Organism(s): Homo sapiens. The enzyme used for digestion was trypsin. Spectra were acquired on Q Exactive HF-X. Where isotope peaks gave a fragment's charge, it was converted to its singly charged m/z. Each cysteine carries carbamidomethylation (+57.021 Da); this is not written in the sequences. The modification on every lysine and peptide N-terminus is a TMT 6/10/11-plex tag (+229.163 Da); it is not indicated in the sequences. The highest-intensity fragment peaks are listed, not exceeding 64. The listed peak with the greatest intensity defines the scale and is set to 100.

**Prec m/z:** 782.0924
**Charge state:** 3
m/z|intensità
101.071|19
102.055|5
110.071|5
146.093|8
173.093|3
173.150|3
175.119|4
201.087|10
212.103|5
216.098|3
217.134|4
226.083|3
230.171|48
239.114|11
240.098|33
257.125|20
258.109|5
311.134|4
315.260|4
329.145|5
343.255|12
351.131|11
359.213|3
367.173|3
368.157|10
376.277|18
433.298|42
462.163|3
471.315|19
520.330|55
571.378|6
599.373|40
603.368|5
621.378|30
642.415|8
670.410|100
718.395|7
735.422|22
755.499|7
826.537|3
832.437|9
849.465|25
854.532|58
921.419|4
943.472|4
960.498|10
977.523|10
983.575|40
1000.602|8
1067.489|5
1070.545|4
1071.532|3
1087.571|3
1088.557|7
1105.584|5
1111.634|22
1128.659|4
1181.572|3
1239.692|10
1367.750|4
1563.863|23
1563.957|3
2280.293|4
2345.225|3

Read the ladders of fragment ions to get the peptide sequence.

The precursor ion (m/z 782.0924, charge 3+) has a neutral mass of 2343.255 Da.

Series: y; read from: C-terminus; start: water plus a proton (19.018):
y1 376.277: +357.259 = K(+229.16)
y2 433.298: +57.021 = G
y3 520.330: +87.032 = S
y4 621.378: +101.048 = T
y5 735.422: +114.044 = N
y6 849.465: +114.043 = N
y7 977.523: +128.058 = Q
y8 1105.584: +128.061 = Q
Between the last y ion and the whole peptide (MH+): 1238.68 = a gap (residues unknown)

b ladder from the N-terminus, baseline proton = 1.007:
b1 343.255: +342.248 = L/I with the terminal +229.16
b2 471.315: +128.060 = Q
b3 599.373: +128.058 = Q
b4 670.410: +71.037 = A
b6 854.532: +184.122 = a gap that fits A + L/I (order open)
b7 983.575: +129.043 = E
b8 1111.634: +128.059 = Q
b9 1239.692: +128.058 = Q
b10 1367.750: +128.058 = Q

Result: LQQA[184.122]EQQQQNNTSGK, incomplete where a mass is shown. L stands for leucine or isoleucine, which have the same mass.

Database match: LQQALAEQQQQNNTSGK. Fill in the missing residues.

184.122: LA, 184.121 by calculation
Peptide mass: 2343.255 Da (calculated).

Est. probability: 99%
Fragment ions: 101.071 = imm. Q, 102.055 = imm. E, 173.093 = internal-AE-CO, 201.087 = internal-AE, 216.098 = internal-NT, 230.171 = whole tag, 240.098 = internal-EQ-H2O, 257.125 = internal-QQ, 258.109 = internal-EQ, 311.134 = internal-AEQ-H2O, 315.260 = a1+, 329.145 = internal-AEQ, 343.255 = b1+, 359.213 = y5-H2O++, 376.277 = y1+, 433.298 = y2+, 471.315 = b2+, 520.330 = y3+, 571.378 = a3+, 599.373 = b3+, 603.368 = y4-H2O+, 621.378 = y4+, 642.415 = a4+, 670.410 = b4+, 718.395 = y5-NH3+, 735.422 = y5+, 826.537 = a6+, 832.437 = y6-NH3+, 849.465 = y6+, 854.532 = b6+, 960.498 = y7-NH3+, 977.523 = y7+, 983.575 = b7+, 1087.571 = y8-H2O+, 1088.557 = y8-NH3+, 1105.584 = y8+, 1111.634 = b8+, 1239.692 = b9+, 1367.750 = b10+